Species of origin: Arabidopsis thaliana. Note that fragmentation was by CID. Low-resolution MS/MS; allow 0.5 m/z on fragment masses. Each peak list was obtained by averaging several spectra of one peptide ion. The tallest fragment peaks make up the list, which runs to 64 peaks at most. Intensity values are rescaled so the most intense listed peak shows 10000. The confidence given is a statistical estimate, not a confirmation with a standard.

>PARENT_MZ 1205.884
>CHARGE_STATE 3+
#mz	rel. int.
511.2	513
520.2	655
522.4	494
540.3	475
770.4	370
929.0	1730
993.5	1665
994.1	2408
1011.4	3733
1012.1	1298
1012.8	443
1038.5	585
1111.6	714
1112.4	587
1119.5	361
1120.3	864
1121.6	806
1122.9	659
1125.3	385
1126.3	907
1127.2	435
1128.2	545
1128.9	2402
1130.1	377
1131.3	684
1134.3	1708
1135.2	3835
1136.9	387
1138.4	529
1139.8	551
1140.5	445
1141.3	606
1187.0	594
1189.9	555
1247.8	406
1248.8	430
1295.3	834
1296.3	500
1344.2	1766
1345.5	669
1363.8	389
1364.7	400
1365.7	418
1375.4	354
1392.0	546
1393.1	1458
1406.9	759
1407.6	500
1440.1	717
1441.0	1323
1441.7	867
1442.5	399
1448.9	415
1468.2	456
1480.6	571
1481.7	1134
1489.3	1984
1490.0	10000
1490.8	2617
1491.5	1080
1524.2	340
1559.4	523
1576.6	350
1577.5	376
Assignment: [Dimethyl]-S[Phospho]TSSS[Phospho]PPPPPPSSSLPQQEQ[Deamidated]EQDQQQLPLRR
Est. probability: 15%
Alternatives: [Dimethyl]-STS[Phospho]SS[Phospho]PPPPPPSSSLPQQEQ[Deamidated]EQDQQQLPLRR (confidence 15%); [Dimethyl]-STSS[Phospho]S[Phospho]PPPPPPSSSLPQQEQEQ[Deamidated]DQQQLPLRR (confidence 10%); [Dimethyl]-ST[Phospho]SSS[Phospho]PPPPPPSSSLPQQEQ[Deamidated]EQDQQQLPLRR (confidence 10%)
Positional isomers that this scan does not fully resolve.
Peak labels for the leading candidate: 540.3 b5-H3PO4, 929.0 y24+++ or b8, 1011.4 y16++, 1038.5 y8, 1111.6 y18++, 1135.2 y30-H2O+++ or y30-NH3+++, 1344.2 y23++, 1393.1 y24++, 1481.7 b14 or b26++, 1489.3 b27-H3PO4++, 1490.0 y26++, 1524.2 y27-H3PO4++